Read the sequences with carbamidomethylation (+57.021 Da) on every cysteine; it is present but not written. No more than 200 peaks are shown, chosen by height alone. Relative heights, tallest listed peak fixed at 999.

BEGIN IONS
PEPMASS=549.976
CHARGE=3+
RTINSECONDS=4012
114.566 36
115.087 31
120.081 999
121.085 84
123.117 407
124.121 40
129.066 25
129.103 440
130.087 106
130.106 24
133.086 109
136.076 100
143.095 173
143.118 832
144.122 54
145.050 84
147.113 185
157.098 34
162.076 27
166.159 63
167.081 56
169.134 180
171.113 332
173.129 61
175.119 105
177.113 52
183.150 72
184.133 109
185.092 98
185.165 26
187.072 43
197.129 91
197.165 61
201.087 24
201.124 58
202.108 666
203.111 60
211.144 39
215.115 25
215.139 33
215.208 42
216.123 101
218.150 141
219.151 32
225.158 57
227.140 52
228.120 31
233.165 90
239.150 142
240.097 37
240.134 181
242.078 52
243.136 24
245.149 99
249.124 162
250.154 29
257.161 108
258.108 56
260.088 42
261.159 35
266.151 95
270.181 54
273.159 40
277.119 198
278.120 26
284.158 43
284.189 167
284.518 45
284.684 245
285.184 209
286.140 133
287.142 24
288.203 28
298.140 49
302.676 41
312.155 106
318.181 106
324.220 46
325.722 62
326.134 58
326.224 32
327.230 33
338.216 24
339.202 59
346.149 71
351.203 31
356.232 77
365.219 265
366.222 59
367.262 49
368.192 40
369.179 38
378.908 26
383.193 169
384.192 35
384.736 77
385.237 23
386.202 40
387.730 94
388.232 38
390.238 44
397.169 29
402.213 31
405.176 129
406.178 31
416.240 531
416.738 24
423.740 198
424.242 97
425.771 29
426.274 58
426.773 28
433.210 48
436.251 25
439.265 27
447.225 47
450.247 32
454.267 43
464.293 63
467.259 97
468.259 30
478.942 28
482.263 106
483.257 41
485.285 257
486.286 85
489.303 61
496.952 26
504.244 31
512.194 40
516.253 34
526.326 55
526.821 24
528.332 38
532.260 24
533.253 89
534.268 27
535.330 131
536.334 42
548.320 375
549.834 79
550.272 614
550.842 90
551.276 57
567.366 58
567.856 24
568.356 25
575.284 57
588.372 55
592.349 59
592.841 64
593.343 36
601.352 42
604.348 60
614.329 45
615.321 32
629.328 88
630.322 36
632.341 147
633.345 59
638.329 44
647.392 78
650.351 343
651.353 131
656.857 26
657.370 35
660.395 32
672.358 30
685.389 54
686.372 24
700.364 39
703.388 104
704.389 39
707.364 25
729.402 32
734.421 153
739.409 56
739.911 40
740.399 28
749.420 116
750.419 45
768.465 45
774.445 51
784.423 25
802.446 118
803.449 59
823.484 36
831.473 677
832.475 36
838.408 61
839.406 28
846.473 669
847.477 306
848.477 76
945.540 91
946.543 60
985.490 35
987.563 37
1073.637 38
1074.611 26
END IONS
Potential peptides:
#1 GLFEQKVPVDAVFAK	0.99
Modifications: none
Elemental formula: C78H122N18O21
Monoisotopic mass: 1646.9032 Da
Explained intensity: 40%
Cleavages seen: 12 of 14
Neutral mass: 1646.906 Da
Stretches of unproven order: G1-L2, A11-V12
Labelled peaks: 120.081 [imm F], 143.118 [a(2)], 846.473 [y(8)], 129.103 [y(1)-H2O], 650.351 [y(6)], 171.113 [b(2)], 847.477 [y(8) isotope], 365.219 [y(3)], 423.740 [y(8)++], 147.113 [y(1)], 383.193 [internal-PVDA], 632.341 [y(6)-H2O], 218.150 [y(2)], 286.140 [internal-VDA], 651.353 [y(6) isotope], 535.330 [y(5)], 405.176 [internal-FEQ], 802.446 [b(7)], 749.420 [y(7)], 130.087 [y(1)-NH3], 312.155 [internal-PVD], 482.263 [internal-PVDAV], 318.181 [b(3)], 424.242 [y(8)++ isotope], 945.540 [y(9)], 629.328 [internal-PVDAVF], 121.085 [imm F isotope], 356.232 [internal-QKV], 848.477 [y(8) 2nd isotope], 592.841 [y(11)-NH3++], 946.543 [y(9) isotope], 803.449 [b(7) isotope], 592.349 [y(11)-H2O++], 366.222 [y(3) isotope], 633.345 [y(6)-H2O isotope], 201.124 [y(2)-NH3], 575.284 [b(5)], 739.409 [y(13)++], 144.122 [a(2) isotope], 433.210 [internal-DAVF], 447.225 [b(4)], 750.419 [y(7) isotope], 536.334 [y(5) isotope], 601.352 [y(11)++], 368.192 [internal-EQK-H2O], 739.911 [y(13)++ isotope], 386.202 [internal-EQK], 1073.637 [y(10)], 593.343 [y(11)-NH3++ isotope], 384.192 [internal-PVDA isotope], 219.151 [y(2) isotope], 406.178 [internal-FEQ isotope], 287.142 [internal-VDA isotope], 130.106 [y(1)-H2O isotope]

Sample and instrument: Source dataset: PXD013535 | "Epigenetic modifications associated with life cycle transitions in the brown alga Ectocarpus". The biological source of the sample is Ectocarpus siliculosus. Sample details: strain: Ec32; material: histones from isolated nuclei; extract: acid-extracted histones, SDS-PAGE gel band, protease digest. For digestion, trypsin was used. The mass spectrometer used was Q Exactive HF-X, with HCD as the fragmentation method.